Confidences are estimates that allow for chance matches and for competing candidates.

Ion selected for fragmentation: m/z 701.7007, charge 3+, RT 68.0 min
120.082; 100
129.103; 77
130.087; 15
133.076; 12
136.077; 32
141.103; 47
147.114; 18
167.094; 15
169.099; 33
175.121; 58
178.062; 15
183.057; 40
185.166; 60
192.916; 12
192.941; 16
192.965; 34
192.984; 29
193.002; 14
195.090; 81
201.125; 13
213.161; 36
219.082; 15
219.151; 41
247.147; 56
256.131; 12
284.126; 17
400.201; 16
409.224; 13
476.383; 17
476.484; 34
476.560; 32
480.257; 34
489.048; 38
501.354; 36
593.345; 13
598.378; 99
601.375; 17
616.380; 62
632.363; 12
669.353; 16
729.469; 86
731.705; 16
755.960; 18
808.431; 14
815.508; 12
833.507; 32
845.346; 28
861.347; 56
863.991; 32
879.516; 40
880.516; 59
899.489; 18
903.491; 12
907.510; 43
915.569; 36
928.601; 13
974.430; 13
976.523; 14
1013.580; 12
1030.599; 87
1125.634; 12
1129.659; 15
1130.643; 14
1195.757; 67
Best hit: none found

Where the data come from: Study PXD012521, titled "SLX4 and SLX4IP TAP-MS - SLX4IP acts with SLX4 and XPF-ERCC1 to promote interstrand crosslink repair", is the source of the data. Taxonomy: Homo sapiens. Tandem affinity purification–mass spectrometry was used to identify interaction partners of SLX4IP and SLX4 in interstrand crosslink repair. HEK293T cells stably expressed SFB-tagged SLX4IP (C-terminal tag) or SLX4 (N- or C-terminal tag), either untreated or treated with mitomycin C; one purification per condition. Conditions of this sample: strain: HEK293T; material: cells; genotype: stable expression of C-terminal SFB-tagged SLX4IP; treatment: untreated; extract: tandem affinity purification (streptavidin and S-protein beads). For digestion, trypsin was used. Which instrument and fragmentation? Q Exactive and HCD.